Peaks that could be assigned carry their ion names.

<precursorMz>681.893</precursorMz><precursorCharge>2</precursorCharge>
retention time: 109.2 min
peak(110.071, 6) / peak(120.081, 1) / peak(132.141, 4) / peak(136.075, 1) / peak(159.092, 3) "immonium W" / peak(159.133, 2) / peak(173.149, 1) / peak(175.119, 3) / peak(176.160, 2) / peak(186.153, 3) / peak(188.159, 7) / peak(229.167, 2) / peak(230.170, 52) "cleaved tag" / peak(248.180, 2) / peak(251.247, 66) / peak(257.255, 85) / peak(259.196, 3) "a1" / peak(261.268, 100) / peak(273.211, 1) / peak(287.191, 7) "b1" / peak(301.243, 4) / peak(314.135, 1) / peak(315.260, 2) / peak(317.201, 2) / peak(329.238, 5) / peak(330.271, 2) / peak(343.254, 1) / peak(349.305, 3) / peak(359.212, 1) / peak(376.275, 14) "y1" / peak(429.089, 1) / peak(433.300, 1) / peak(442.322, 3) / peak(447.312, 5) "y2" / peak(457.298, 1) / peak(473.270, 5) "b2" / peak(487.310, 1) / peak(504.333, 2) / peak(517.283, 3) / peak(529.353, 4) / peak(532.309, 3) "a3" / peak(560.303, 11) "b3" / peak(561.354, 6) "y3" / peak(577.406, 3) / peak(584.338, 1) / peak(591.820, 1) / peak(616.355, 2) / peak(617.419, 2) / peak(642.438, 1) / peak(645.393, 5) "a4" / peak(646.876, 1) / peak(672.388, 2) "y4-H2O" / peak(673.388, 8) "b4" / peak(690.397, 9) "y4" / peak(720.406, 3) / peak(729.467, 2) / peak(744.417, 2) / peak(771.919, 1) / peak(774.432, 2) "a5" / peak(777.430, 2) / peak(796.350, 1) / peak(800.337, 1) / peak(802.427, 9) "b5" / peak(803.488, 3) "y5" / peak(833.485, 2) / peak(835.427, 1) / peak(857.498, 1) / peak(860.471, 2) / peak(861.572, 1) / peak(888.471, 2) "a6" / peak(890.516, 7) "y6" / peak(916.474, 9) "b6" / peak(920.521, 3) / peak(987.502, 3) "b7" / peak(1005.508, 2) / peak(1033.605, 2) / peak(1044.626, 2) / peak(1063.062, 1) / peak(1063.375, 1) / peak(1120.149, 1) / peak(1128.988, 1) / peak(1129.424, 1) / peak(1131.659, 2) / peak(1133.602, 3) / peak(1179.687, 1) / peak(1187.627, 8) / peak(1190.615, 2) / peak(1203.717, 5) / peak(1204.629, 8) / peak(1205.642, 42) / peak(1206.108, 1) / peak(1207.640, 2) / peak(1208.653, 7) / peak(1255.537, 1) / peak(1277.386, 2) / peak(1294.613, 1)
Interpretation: [+229.1629]-GWSIENAK[+229.1629]
Probability: 99%
Other candidates: none
Calculated mass: 1361.7709 Da; Explained intensity: 27%; Source protein: Uncharacterized protein (MGAL_10B084488, A0A8B6G2Q0); Position in protein: 128-135; Organism: Mytilus galloprovincialis
Looks chimeric with: [+229.1629]-ATDVMLAGK[+229.1629] (2+, m/z 682.40): 504.333 is y3 | 517.283 is b3 | 617.419 is y4 | 860.471 is b6

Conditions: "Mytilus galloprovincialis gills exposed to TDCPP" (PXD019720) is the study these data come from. The sample material stems from Mytilus galloprovincialis. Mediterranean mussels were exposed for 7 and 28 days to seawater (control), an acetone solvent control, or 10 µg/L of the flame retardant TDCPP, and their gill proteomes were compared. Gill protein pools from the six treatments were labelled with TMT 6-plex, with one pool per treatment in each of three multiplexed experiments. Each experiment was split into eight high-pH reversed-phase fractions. Experimental condition: run type: fraction series; material: gills; mixed conditions: control, solvent control (acetone) and TDCPP 10 µg/L at 7 and 28 days; extract: high pH reversed-phase peptide fraction; fraction: fraction 5. Proteins were proteolysed with trypsin. Tandem mass spectra were obtained on LTQ Orbitrap Elite.